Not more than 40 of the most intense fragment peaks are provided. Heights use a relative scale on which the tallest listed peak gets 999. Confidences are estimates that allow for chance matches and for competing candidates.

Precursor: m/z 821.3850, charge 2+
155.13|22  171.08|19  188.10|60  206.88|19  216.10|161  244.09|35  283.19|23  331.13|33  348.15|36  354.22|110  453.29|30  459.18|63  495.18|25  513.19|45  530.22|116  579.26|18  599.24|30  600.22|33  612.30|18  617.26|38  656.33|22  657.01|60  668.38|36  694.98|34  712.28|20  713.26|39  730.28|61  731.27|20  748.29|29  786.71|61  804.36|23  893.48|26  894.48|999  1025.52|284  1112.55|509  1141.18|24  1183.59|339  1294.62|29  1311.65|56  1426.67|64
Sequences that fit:
#1 NTDQASMPENTVAQK[Label:13C(6)15N(2)]: confident, 99%
Modified residues: a heavy SILAC label on K15
Elemental formula: C59[13C]6H108N18[15N]2O27S
Calculated mass: 1640.7555 Da
Mass error: -0.1 ppm
Bond coverage: 11 of 14
Species: Homo sapiens
Observed mass: 1640.755 Da
Stretches of unproven order: N1-T2, P8-E9, N10-T11
Interpreted peaks: 155.13 [y1], 188.10 [a2], 216.10 [b2], 244.09 [internal DQ], 283.19 [y2], 331.13 [b3], 354.22 [y3], 453.29 [y4], 459.18 [b4], 513.19 [b5-NH3], 530.22 [b5], 599.24 [b6-H2O], 600.22 [b6-NH3], 612.30 [internal PENTVA], 617.26 [b6], 656.33 [y12²⁺], 668.38 [y6], 730.28 [b7-H2O], 731.27 [b7-NH3], 748.29 [b7], 894.48 [y8], 1025.52 [y9], 1112.55 [y10], 1183.59 [y11], 1294.62 [y12-NH3], 1311.65 [y12], 1426.67 [y13]

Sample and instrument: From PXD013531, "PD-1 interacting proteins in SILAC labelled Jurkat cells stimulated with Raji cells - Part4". The sample derives from Homo sapiens. Experimental condition: strain: Jurkat T cells with heavy-labelled Raji B cells; material: PD-1-OST affinity-purified complexes from cell lysate; extract: Strep-Tactin affinity purification. Protease used: trypsin. MS instrument: Orbitrap Fusion Lumos. Charge deconvolution was applied to those fragments whose charge was readable.